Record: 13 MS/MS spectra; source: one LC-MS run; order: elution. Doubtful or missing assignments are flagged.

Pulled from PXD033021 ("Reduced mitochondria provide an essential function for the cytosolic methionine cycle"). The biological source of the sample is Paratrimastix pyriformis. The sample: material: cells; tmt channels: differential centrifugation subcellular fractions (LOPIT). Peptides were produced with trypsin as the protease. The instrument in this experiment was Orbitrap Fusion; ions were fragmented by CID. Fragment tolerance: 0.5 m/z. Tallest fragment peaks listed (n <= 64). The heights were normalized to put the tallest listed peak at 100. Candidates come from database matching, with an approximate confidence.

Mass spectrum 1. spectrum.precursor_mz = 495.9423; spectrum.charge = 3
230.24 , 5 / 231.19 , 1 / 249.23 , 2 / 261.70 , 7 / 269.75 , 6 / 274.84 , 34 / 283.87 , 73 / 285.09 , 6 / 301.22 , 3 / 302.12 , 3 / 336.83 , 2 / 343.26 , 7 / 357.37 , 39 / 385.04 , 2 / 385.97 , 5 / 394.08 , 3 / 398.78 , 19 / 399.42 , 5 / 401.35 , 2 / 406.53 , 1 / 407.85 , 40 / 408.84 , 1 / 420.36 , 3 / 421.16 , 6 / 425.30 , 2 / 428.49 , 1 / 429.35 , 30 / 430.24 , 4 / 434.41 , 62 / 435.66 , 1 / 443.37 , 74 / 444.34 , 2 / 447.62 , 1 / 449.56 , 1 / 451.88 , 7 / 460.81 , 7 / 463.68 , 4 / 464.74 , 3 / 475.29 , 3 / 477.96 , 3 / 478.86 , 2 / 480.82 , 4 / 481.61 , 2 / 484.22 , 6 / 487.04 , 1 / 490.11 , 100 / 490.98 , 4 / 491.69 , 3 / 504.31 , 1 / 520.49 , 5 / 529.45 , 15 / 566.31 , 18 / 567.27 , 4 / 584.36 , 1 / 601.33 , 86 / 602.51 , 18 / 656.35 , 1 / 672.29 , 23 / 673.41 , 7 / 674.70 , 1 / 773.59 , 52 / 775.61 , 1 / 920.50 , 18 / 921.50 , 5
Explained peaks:
mz,ion
601.33,y5
301.22,y5++
672.29,y6
773.59,y7
920.50,y8
460.81,y8++
529.45,y9++
429.35,b2
566.31,b3
283.87,b3++
407.85,b5++
443.37,b6++
398.78,b5-H2O++
434.41,b6-H2O++
401.35,a2
357.37,b4++ or b8+++
490.11,prec-H2O+++
430.24,b2 iso1
567.27,b3 iso1
602.51,y5 iso1
673.41,y6 iso1
921.50,y8 iso1
Peptide candidates:
1. K[+229.1629]AHFTAPSNQR: 80%
2. [+229.1629]-KAHFTAPSNQR: 15%
The peaks do not settle the modification site.
Protein match: 60S ribosomal protein L26 (PAPYR_5288, A0ABQ8UN77)
Measured neutral mass: 1484.805 Da

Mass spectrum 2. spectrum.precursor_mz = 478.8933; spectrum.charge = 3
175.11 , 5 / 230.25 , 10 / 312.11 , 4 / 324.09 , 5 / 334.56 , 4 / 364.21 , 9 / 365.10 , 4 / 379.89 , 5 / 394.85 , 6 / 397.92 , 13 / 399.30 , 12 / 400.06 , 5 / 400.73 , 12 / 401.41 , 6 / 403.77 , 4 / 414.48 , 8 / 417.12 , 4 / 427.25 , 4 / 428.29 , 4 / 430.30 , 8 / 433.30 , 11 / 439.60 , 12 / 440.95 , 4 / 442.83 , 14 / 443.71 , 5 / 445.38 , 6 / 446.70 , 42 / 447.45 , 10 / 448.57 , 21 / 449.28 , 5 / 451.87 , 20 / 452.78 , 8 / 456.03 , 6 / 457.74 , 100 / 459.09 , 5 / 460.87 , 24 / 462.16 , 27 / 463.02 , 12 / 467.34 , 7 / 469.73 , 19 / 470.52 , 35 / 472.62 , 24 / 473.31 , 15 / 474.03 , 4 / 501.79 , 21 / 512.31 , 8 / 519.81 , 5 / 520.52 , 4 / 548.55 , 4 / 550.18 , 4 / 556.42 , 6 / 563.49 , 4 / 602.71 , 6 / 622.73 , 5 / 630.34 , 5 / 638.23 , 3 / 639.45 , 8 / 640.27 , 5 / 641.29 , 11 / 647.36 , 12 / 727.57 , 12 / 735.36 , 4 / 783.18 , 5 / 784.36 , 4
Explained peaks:
mz,ion
175.11,y1
399.30,y3
512.31,y4
641.29,y5
394.85,y6++
647.36,b4
397.92,b5++
462.16,b6++
473.31,prec-H2O+++
Peptide candidates:
1. [+229.1629]-GAC[+57.0215]EM[+15.9949]ELSHR: 85%
Formula: C54[13C]4H96N17[15N]O20S2
Protein match: CCT-theta (PAPYR_2880, A0ABQ8UNA1)
Measured neutral mass: 1433.658 Da

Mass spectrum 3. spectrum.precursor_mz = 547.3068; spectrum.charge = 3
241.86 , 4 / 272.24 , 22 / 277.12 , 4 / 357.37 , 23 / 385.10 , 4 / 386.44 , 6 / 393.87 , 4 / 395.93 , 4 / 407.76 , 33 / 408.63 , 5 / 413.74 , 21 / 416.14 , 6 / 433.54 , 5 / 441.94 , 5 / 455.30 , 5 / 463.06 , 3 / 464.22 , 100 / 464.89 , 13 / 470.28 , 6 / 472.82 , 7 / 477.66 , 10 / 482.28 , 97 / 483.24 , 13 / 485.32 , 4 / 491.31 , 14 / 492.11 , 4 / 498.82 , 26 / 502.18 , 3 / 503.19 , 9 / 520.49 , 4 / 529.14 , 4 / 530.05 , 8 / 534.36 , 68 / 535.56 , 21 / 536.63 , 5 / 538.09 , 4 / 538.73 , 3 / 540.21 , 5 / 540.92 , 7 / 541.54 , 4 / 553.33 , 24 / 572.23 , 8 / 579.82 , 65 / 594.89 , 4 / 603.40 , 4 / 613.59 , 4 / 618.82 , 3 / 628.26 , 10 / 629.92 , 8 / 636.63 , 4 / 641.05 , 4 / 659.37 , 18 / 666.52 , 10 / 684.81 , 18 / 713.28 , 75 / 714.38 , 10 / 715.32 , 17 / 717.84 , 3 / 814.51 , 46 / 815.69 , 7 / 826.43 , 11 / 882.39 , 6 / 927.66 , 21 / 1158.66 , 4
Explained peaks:
mz,ion
272.24,y2
385.10,y3
482.28,y4
553.33,y5
277.12,y5++
713.28,y6
357.37,y6++
826.43,y7
413.74,y7++
416.14,b2
503.19,b3
715.32,b5
814.51,b6
407.76,b6++
927.66,b7
1158.66,b9
579.82,b9++
628.26,b10++
684.81,b11++
485.32,b3-H2O
464.22,b7++ or y4-H2O
483.24,y4 iso1
714.38,y6 iso1
815.69,b6 iso1
Peptide candidates:
1. [+229.1629]-VSSPDVLC[+57.0215]APLPR: 99%
Formula: C69[13C]4H123N18[15N]O21S
Protein match: F-box domain-containing protein (PAPYR_993, A0ABQ8UTB3)
Measured neutral mass: 1638.899 Da

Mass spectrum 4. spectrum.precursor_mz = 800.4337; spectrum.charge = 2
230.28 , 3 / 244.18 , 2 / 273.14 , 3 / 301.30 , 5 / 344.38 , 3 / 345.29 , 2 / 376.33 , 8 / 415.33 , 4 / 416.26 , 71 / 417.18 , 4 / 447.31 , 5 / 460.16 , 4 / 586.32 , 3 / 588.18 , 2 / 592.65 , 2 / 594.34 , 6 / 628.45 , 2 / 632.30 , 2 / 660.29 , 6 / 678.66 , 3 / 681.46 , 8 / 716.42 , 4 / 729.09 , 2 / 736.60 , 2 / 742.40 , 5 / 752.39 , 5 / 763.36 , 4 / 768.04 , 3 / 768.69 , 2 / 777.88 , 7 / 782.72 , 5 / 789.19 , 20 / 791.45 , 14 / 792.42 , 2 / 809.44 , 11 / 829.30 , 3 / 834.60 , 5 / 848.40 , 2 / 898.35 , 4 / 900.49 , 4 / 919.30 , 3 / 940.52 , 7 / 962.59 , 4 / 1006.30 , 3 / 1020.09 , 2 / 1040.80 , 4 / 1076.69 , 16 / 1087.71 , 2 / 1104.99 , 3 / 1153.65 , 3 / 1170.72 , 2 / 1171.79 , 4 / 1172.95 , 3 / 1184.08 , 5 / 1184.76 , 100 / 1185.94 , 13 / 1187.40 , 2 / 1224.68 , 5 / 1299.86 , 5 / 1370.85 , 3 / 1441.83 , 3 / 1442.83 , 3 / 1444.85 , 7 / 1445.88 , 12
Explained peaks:
mz,ion
376.33,y1
447.31,y2
594.34,y3
681.46,y4
809.44,y6
940.52,y7
1087.71,y8
1184.76,y9
301.30,b1
416.26,b2
660.29,b4
848.40,b6
1153.65,b9
1224.68,b10
632.30,a4
417.18,b2 iso1
1185.94,y9 iso1
Peptide candidates:
1. [+229.1629]-AN[+0.9840]PFMGASFAK[+229.1629]: 99%
Formula: C68[13C]8H116N14[15N]2O19S
Protein match: 40S ribosomal protein S23 (PAPYR_5331, A0ABQ8UK59)
Measured neutral mass: 1598.853 Da

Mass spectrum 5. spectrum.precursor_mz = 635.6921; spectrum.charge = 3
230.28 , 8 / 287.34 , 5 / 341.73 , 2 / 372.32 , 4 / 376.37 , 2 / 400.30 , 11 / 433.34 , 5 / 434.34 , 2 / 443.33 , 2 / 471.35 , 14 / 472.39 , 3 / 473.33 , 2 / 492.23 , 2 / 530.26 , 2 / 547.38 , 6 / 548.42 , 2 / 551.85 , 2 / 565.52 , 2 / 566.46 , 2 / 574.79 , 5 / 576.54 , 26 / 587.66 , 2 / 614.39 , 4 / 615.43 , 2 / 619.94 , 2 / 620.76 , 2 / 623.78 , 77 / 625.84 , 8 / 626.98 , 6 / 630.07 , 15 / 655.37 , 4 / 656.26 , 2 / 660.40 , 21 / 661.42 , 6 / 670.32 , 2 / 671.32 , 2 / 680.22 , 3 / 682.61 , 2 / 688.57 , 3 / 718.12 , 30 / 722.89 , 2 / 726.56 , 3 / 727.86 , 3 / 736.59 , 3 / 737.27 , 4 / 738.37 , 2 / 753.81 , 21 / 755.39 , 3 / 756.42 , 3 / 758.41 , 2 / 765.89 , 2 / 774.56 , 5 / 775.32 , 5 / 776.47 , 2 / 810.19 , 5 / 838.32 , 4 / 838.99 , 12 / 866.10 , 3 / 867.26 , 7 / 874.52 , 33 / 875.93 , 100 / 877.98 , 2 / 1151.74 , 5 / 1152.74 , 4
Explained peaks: -
Peptide candidates: not identified
Measured neutral mass: 1904.054 Da

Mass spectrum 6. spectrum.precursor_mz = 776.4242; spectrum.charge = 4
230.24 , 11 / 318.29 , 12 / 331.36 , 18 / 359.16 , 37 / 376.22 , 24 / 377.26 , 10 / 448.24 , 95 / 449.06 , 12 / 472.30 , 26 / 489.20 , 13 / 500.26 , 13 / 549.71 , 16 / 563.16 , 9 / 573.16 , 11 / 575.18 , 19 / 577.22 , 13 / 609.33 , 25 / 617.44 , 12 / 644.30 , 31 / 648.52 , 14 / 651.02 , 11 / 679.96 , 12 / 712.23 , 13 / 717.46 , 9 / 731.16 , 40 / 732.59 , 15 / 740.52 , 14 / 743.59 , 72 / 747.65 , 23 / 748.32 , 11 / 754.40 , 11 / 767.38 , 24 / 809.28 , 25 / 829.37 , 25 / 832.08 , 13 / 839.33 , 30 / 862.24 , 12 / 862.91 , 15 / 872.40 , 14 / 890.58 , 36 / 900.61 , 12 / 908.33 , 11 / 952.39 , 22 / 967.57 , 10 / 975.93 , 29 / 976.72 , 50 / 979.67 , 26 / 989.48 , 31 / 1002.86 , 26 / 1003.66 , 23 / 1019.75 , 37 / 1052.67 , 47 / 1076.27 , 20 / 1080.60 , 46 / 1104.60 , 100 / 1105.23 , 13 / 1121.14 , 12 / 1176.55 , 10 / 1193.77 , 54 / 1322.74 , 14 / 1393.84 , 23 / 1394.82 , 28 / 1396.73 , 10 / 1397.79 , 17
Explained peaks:
mz,ion
376.22,y1
489.20,y2
617.44,y3
731.16,y4
500.26,y6++
975.93,y14++
1019.75,y15++
1076.27,y16++
331.36,b1
609.33,b3
839.33,b5
952.39,b6
1002.86,b15++
1052.67,b16++
1121.14,b17++
359.16,y1-NH3
472.30,y2-NH3
1080.60,y7-H2O
Peptide candidates:
1. [+229.1629]-TYN[+0.9840]MVIISPILERDEVHMNQIK[+229.1629]: 95%
Formula: C132[13C]8H230N32[15N]2O40S2
Protein match: Beta-alanine synthase (PAPYR_7641, A0ABQ8UCJ0)
Measured neutral mass: 3101.668 Da

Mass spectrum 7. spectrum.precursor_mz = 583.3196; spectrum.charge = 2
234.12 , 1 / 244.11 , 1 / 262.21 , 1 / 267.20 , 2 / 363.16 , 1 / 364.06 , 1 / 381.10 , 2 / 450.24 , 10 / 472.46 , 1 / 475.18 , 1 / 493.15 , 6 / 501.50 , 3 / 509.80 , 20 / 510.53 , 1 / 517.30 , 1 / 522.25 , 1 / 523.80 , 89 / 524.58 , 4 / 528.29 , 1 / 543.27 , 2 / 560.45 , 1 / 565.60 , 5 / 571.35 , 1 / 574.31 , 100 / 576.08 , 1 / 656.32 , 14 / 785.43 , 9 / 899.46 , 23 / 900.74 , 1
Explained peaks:
mz,ion
267.20,y2
656.32,b4
785.43,b5
899.46,b6
493.15,y4-NH3
574.31,prec-H2O++
Peptide candidates:
1. [+229.1629]-IEAIENFT: 99%
Formula: C50[13C]4H85N10[15N]O17
Measured neutral mass: 1164.625 Da

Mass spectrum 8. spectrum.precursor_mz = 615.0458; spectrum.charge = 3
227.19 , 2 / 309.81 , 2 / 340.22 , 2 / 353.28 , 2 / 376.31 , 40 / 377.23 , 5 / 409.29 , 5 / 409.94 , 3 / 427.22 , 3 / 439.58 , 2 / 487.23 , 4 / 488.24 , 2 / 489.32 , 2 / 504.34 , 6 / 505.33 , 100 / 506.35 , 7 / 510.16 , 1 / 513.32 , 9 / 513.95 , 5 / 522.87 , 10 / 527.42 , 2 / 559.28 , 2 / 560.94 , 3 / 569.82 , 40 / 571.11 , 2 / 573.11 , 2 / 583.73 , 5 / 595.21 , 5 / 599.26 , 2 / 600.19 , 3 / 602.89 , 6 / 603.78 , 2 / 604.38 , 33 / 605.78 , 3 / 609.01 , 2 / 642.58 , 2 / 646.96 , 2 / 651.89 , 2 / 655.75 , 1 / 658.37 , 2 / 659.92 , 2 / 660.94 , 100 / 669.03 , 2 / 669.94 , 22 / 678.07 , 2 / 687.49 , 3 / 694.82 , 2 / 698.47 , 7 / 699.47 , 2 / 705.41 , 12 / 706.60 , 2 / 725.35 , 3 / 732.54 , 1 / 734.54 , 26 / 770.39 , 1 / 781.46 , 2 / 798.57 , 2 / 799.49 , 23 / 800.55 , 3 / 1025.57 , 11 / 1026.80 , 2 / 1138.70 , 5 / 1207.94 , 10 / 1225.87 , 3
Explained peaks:
mz,ion
376.31,y1
505.33,y2
705.41,y4
353.28,y4++
409.94,y5++
522.87,y7++
698.47,b4
799.49,b5
1025.57,b7
513.32,b7++
1138.70,b8
569.82,b8++
1225.87,b9
669.94,b10++
734.54,b11++
487.23,y2-H2O
687.49,y4-H2O
781.46,b5-H2O
504.34,b7-H2O++
560.94,b8-H2O++
604.38,b9-H2O++
660.94,b10-H2O++
377.23,y1 iso1
506.35,y2 iso1
699.47,b4 iso1
706.60,y4 iso1
Peptide candidates:
1. [+229.1629]-LLLETPQ[+0.9840]LSLEK[+229.1629]: 98%
Formula: C79[13C]8H149N15[15N]2O25
Protein match: Calnexin (PAPYR_413, A0ABQ8UVM9)
Measured neutral mass: 1842.116 Da

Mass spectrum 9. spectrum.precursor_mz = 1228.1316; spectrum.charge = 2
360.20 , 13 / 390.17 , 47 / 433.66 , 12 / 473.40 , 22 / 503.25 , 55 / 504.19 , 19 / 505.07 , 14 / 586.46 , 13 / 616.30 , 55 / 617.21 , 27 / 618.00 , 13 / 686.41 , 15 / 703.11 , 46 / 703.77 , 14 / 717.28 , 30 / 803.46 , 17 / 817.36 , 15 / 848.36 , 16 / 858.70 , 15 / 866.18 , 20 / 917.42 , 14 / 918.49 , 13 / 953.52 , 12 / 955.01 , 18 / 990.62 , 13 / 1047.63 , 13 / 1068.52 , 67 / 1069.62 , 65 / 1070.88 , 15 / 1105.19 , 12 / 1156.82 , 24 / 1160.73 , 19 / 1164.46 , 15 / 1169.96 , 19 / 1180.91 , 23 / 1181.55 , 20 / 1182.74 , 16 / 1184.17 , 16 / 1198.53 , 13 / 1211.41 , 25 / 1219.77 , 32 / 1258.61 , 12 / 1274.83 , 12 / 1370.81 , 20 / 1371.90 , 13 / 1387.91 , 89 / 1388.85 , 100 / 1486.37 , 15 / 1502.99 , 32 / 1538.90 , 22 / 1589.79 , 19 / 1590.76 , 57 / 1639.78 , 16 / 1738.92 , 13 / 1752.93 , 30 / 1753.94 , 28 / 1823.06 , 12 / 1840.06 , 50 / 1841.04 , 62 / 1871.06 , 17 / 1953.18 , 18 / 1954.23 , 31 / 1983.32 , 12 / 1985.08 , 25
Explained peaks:
mz,ion
360.20,y3
473.40,y4
586.46,y5
717.28,y6
917.42,y8
1160.73,y10
1274.83,y11
1387.91,y12
1502.99,y13
1589.79,y14
1752.93,y15
1840.06,y16
1953.18,y17
390.17,b1
503.25,b2
616.30,b3
703.11,b4
953.52,b6
1068.52,b7
1181.55,b8
1538.90,b11
1639.78,b12
1738.92,b13
848.36,b5-H2O
504.19,b2 iso1
617.21,b3 iso1
1182.74,b8 iso1
1753.94,y15 iso1
1841.04,y16 iso1
Peptide candidates:
1. [+229.1629]-C[+57.0215]ILSYSDLNNQ[+0.9840]TVMIIANR: 85%
2. [+229.1629]-C[+57.0215]ILSYSDLNN[+0.9840]QTVMIIANR: 10%
The peaks do not settle the modification site.
Formula: C102[13C]4H176N27[15N]O34S2
Protein match: Cobalamin synthesis protein P47K (PAPYR_6463, A0ABQ8UME8)
Measured neutral mass: 2454.249 Da

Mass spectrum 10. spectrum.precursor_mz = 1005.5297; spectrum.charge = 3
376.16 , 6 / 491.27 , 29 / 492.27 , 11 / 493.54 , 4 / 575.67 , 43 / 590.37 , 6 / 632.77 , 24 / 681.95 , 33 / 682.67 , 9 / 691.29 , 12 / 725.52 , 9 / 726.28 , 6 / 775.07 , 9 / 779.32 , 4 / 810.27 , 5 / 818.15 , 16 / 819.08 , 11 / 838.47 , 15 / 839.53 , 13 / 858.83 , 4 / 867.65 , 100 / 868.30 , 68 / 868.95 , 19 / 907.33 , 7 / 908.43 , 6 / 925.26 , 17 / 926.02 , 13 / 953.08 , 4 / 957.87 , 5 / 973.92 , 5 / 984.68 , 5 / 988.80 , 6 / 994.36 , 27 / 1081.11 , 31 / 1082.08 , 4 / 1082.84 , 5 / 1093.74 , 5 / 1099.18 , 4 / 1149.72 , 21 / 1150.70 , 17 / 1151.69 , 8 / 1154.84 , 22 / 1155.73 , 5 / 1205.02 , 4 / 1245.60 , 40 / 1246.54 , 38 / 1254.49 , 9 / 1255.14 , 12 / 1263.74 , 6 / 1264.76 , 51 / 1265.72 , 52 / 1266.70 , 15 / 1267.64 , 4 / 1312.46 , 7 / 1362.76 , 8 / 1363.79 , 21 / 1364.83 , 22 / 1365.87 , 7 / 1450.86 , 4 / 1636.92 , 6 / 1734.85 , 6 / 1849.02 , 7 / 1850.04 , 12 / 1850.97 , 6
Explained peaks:
mz,ion
376.16,y1
491.27,y2
590.37,y3
691.29,y4
779.32,b5
907.33,b7
1093.74,b9
1263.74,b11
1362.76,b12
681.95,b12++
725.52,b13++
818.15,b15++
867.65,b16++
1849.02,b17
925.26,b17++
1245.60,b11-H2O
492.27,y2 iso1
1246.54,b11-H2O iso1
Peptide candidates:
1. [+229.1629]-IDASYGAGEGLVSGQVDPDVYTVDK[+229.1629] selected as M+1: 50%
2. [+229.1629]-IDASYGAGEGLVSGQ[+0.9840]VDPDVYTVDK[+229.1629]: 40%
The extra dalton could be deamidation or an isotope peak.
Protein match: Phosphoenolpyruvate synthase (PAPYR_7372, A0ABQ8UFK7)
Measured neutral mass: 3013.567 Da (M+1 peak)

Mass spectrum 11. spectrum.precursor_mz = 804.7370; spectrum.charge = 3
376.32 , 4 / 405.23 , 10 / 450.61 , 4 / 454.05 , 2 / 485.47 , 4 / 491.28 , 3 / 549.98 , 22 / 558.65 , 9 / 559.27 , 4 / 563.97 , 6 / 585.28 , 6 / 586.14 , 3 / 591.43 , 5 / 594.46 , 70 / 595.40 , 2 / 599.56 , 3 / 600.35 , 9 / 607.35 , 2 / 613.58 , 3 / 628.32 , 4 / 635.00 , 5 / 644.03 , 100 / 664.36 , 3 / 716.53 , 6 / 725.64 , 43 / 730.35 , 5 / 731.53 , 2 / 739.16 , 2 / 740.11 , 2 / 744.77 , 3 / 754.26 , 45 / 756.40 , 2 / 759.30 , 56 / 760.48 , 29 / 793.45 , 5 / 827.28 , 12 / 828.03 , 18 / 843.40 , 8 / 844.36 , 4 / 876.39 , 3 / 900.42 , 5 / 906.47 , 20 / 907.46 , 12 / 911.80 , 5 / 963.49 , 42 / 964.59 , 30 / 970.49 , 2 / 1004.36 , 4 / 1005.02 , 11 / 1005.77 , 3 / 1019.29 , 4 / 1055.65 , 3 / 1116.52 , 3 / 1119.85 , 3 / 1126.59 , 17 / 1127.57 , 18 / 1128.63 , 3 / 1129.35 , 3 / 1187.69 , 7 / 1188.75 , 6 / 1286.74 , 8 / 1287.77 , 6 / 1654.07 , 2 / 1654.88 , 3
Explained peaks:
mz,ion
405.23,y3
591.43,y4
759.30,y6
906.47,y7
963.49,y8
1126.59,y9
563.97,y9++
730.35,b4
843.40,b5
900.42,b6
1116.52,b8
1187.69,b9
594.46,b9++
1286.74,b10
644.03,b10++
725.64,b11++
754.26,b12++
827.28,b13++
549.98,b8-H2O++
585.28,b9-H2O++
635.00,b10-H2O++
716.53,b11-H2O++
731.53,b4 iso1
760.48,y6 iso1
844.36,b5 iso1
907.46,y7 iso1
964.59,y8 iso1
1188.75,b9 iso1
1287.77,b10 iso1
Peptide candidates:
1. [+229.1629]-IEEELGSEAVYGFPAWTQ[+0.9840]R: 90%
Formula: C107[13C]4H163N24[15N]O35
Protein match: phosphopyruvate hydratase (PAPYR_1396, A0SNX4)
Measured neutral mass: 2411.189 Da

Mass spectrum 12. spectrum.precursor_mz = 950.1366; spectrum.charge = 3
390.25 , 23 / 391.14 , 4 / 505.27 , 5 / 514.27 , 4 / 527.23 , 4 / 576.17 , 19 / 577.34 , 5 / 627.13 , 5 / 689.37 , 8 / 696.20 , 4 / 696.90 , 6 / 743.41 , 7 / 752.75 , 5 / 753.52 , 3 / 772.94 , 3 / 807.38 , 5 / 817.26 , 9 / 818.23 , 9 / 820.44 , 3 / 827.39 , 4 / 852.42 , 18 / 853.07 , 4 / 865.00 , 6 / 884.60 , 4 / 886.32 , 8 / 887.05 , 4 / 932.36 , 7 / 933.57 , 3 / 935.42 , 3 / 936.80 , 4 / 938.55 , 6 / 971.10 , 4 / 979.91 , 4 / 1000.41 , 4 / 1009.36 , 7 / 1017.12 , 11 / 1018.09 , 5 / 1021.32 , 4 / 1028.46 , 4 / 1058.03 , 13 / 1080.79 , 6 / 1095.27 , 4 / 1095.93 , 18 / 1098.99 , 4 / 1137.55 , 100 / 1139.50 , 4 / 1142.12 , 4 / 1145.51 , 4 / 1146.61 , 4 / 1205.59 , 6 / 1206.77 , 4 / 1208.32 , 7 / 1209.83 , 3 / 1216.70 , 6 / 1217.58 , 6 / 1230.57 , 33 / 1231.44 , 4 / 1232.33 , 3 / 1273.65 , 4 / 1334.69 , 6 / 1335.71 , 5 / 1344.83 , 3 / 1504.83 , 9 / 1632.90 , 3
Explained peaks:
mz,ion
390.25,y3
576.17,y4
689.37,y5
1145.51,y9
1216.70,y10
1344.83,y11
527.23,b3
743.41,b5
1205.59,b9
1334.69,b10
1504.83,b12
1632.90,b13
852.42,b14++
1137.55,b19++
1230.57,b20++
1273.65,b21++
886.32,b6-NH3
817.26,y6 or b13++
391.14,y3 iso1
577.34,y4 iso1
1206.77,b9 iso1
1335.71,b10 iso1
Peptide candidates:
1. [+229.1629]-LALN[+0.9840]TC[+57.0215]C[+57.0215]AAEGLQAQAEQLWSQR: 90%
Formula: C117[13C]4H195N34[15N]O40S2
Protein match: Narbonolide/10-deoxymethynolide synthase PikA1 (PAPYR_8948, A0ABQ8U9J5)
Measured neutral mass: 2847.388 Da

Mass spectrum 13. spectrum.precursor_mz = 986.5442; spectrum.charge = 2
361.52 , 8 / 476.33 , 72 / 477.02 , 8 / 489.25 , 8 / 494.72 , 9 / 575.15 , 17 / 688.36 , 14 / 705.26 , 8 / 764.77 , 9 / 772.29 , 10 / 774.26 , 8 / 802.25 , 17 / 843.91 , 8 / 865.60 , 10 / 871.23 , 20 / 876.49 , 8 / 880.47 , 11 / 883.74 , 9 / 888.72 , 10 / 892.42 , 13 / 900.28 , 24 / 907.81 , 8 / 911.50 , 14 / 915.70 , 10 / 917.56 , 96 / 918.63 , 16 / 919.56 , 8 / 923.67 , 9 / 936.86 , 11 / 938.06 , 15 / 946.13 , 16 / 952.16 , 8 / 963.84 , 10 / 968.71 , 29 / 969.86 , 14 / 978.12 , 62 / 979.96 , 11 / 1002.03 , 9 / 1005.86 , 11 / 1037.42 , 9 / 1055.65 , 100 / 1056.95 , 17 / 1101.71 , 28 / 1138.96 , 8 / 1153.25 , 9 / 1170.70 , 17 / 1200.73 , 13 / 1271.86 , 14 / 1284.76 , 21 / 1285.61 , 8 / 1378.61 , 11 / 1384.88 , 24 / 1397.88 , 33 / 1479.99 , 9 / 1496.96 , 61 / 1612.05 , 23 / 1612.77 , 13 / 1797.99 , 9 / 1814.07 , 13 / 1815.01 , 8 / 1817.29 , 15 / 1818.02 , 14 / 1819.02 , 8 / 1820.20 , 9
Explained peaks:
mz,ion
489.25,y4
1055.65,y10
1170.70,y11
1284.76,y12
1397.88,y13
1496.96,y14
1612.05,y15
476.33,b2
688.36,b4
917.56,b6
1101.71,b8
1200.73,b9
1271.86,b10
1384.88,b11
1797.99,b15
918.63,b6 iso1
1285.61,y12 iso1
Peptide candidates:
1. [+229.1629]-MN[+0.9840]VLNDALVAIVNAER: 99%
Formula: C82[13C]4H147N22[15N]O27S
Protein match: 40S ribosomal protein S15a (PAPYR_7489, A0ABQ8UJZ8)
Measured neutral mass: 1971.074 Da